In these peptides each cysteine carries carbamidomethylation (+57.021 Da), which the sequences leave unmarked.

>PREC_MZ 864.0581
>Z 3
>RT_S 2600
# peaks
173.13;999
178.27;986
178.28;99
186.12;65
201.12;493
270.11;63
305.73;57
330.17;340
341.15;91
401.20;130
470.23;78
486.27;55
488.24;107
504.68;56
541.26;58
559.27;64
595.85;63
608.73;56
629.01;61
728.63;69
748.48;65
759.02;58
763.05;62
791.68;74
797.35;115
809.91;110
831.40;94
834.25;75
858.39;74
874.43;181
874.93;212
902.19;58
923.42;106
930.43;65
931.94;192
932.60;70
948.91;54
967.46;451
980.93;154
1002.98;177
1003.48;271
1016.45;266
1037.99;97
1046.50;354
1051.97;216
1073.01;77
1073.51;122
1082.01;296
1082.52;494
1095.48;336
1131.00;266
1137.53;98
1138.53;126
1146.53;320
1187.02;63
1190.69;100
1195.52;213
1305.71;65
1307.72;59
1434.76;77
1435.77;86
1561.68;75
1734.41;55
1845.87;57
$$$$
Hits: {"SLEASAADES[Phospho]DEDEEAIRLFGKK": 0.99}
Monoisotopic mass: 2589.1483 Da; Error: +1.6 ppm; Cleavages seen: 12 of 22; Neutral mass: 2589.152 Da
What each peak is: a2 173.13, internal GK 186.12, b2 201.12, b3 330.17, b4 401.20, b5-H2O 470.23, b5 488.24, b6-H2O 541.26, b6 559.27, y10²⁺ 595.85, y6 748.48, y21³⁺ 797.35, y14-H3PO4²⁺ 809.91, precursor-H3PO4³⁺ 831.40, y15-H3PO4²⁺ 874.43, y15-H3PO4²⁺ 13C 874.93, y15²⁺ 923.42, y16-H3PO4²⁺ 931.94, y8 932.60, y17-H3PO4²⁺ 967.46, y16²⁺ 980.93, y18-H3PO4²⁺ 1002.98, y18-H3PO4²⁺ 13C 1003.48, y17²⁺ 1016.45, y19-H3PO4²⁺ 1046.50, y18²⁺ 1051.97, y20-H3PO4²⁺ 1082.01, y20-H3PO4²⁺ 13C 1082.52, y19²⁺ 1095.48, y20²⁺ 1131.00, y21-H3PO4²⁺ 1146.53, y21-NH3²⁺ 1187.02, y10 1190.69, y21²⁺ 1195.52, y11 1305.71, y12 1434.76, y12 13C 1435.77

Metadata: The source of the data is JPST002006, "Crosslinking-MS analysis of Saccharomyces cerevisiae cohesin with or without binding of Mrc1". Organism(s): Saccharomyces cerevisiae. Purified proteins crosslinked with sulfo-SDA (UV 365 nm), acetone precipitated, reduced, alkylated, digested with LysC and trypsin, desalted on C18 StageTips, and fractionated by peptide size exclusion chromatography to enrich crosslinks; Orbitrap Fusion Lumos. Sample conditions: material: purified proteins (cohesin, Tof1-Csm3, Chl1); treatment: with Mrc1; extract: size exclusion chromatography crosslink enrichment; fraction: SEC fraction 7. Proteolytic enzyme: trypsin. Run on Orbitrap Fusion Lumos.